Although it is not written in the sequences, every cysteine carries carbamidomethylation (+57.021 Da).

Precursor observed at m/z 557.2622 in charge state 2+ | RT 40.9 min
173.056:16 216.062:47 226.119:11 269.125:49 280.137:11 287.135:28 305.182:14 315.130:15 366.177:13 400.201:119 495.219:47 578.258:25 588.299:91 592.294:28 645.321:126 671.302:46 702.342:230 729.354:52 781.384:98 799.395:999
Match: [Carbamyl]-DGVPGGPGETGK [0.80]; other [0.20]
Fragment ions:
* 216.06 = b2
* 269.13 = int(GGPG)
* 287.14 = a3
* 305.18 = y3
* 315.13 = b3
* 366.18 = int(PGGPG)
* 400.20 = y9^2
* 495.22 = int(PGGPGE)
* 588.30 = y6
* 645.32 = y7
* 702.34 = y8
* 781.38 = y9-H2O
* 799.40 = y9

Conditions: The sample material stems from Homo sapiens. Experimental condition: clinical group: ovarian cancer metastasis; extract: ECM enrichment, urea solubilization, trypsin digest. Enzyme: trypsin. The data come from Q Exactive.